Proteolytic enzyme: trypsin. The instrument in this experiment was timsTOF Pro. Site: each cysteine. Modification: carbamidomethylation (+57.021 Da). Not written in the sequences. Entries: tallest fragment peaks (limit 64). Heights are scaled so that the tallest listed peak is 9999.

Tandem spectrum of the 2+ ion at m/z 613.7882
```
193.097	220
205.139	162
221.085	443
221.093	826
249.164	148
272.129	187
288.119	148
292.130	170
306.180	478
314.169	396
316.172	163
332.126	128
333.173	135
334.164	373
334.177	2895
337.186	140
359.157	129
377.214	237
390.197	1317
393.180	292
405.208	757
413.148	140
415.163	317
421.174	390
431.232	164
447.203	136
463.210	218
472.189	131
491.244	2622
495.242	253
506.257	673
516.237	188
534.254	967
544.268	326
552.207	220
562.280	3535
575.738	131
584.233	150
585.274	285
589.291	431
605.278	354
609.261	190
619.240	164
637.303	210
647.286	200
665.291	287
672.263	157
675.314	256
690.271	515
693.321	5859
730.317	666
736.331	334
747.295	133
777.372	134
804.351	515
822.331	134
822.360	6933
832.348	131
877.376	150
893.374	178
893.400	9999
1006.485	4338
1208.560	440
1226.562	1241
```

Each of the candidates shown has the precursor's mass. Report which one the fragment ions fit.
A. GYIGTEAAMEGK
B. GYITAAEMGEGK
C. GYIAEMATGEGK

Answer: C
Matched b and y ion counts: 7 for A, 9 for B and 16 for C.

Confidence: confident
Fragment assignments:
- 193.097: a2
- 221.093: b2
- 288.119: internal-TGE
- 306.180: a3
- 314.169: internal-IAE
- 332.126: internal-AEM
- 333.173: y3
- 334.177: b3
- 359.157: internal-ATGE
- 377.214: a4
- 390.197: y4
- 405.208: b4
- 447.203: y9^2
- 491.244: y5
- 506.257: a5
- 516.237: b5-18
- 534.254: b5
- 544.268: y6-18
- 562.280: y6
- 585.274: y11^2
- 605.278: prec-17^2
- 637.303: a6
- 647.286: b6-18
- 665.291: b6
- 675.314: y7-18
- 693.321: y7
- 736.331: b7
- 804.351: y8-18
- 822.360: y8
- 893.400: y9
- 1006.485: y10
- 1226.562: prec